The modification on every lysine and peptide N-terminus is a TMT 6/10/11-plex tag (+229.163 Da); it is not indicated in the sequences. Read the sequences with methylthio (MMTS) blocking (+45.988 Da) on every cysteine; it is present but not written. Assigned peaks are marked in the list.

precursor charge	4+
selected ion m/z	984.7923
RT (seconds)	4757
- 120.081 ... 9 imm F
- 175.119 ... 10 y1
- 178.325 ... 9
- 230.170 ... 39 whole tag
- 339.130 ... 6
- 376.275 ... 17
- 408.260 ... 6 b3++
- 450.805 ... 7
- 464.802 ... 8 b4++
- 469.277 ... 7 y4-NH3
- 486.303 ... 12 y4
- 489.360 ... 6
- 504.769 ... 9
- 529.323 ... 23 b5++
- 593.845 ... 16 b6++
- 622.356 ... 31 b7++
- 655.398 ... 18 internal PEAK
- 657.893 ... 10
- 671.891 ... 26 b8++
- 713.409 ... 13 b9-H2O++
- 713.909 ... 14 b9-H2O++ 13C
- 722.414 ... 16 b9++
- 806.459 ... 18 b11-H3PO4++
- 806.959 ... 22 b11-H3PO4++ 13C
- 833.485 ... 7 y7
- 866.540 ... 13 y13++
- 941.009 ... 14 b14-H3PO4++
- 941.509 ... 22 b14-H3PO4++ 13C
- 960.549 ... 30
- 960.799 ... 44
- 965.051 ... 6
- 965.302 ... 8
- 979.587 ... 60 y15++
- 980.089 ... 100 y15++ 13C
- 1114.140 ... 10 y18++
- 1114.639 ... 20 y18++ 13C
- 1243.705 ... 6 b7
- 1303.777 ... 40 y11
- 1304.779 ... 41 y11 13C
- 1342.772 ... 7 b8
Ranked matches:
* NKNLEEGVTVS[Phospho]PGDPEAKPLIFTFVPTLR	90%
* NKNLEEGVT[Phospho]VSPGDPEAKPLIFTFVPTLR	10%
Localization is not certain.
Modifications: phosphorylation on S11
Theoretical neutral mass: 3935.1418 Da
Share of listed intensity explained: 81%
Bonds covered: 14 of 28
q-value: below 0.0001
Species: Mus musculus
Order not fixed by the main ion series: N1-N3, V10-S11, P12-D14, P15-E16, A17-K18, P19-F22, T23-V25, P26-L28

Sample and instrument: Sample origin: Mus musculus. Recorded for this sample: strain: C57BL/6J; material: quadriceps muscle; extract: TiO2 phosphopeptide enrichment (acetyl-lysine flow-through); sex: female; mixed groups: young, aged, aged + Corylin, pooled reference. The sample was digested using trypsin. The peptides were measured on Orbitrap Fusion Lumos.